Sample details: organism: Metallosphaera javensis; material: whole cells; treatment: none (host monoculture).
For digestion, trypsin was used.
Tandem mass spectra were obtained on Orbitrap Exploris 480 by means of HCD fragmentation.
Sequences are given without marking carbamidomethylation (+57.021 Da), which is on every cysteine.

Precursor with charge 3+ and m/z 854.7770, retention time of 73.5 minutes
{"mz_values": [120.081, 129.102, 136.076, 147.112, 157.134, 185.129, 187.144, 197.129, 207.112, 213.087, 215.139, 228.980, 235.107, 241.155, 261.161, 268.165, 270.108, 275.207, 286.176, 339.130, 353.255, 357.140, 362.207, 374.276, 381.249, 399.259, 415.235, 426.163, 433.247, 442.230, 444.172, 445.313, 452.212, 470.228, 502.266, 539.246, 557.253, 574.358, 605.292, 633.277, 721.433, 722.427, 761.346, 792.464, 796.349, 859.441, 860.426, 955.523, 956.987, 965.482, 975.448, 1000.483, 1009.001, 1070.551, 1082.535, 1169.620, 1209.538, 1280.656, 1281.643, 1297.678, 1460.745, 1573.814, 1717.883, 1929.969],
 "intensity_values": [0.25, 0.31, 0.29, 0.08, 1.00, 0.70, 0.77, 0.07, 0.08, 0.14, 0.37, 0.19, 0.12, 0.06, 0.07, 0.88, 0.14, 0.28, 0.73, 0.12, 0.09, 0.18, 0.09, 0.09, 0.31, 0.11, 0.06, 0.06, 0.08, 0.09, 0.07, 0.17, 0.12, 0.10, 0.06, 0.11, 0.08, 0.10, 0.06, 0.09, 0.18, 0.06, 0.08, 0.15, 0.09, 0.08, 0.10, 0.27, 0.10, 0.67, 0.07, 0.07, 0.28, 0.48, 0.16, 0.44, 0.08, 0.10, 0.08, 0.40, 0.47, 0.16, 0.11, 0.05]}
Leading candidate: AITIFSPDGSLYQVDYAFEAVKK (confidence 99%)
Mods: none | Calculated monoisotopic mass: 2561.3054 Da | Precursor error: +1.5 ppm | Neutral mass: 2561.309 Da
Interpreted peaks:
a2: 157.134
b3-H2O: 268.165
internal IT-CO: 187.144
b3: 286.176
b2: 185.129
y17++: 965.482
y9: 1070.551
y12: 1460.745
y10: 1169.620
y11: 1297.678
internal IT: 215.139
y1-H2O: 129.102
b4-H2O: 381.249
Imm-Y: 136.076
y18++: 1009.001
y2: 275.207
y8: 955.523
Imm-F: 120.081
internal SPDG: 357.140
y6: 721.433
y4: 445.313
y19++: 1082.535
y13: 1573.814
y7: 792.464
internal PDG: 270.108
internal PD: 213.087
internal FS: 235.107
b4: 399.259
y15: 1717.883
y11-NH3: 1280.656
y5: 574.358
y3: 374.276
internal TIF: 362.207
internal FS-CO: 207.112
y1: 147.112
y15++: 859.441
y18-NH3++: 1000.483
internal IT-H2O: 197.129
internal IF: 261.161
y17: 1929.969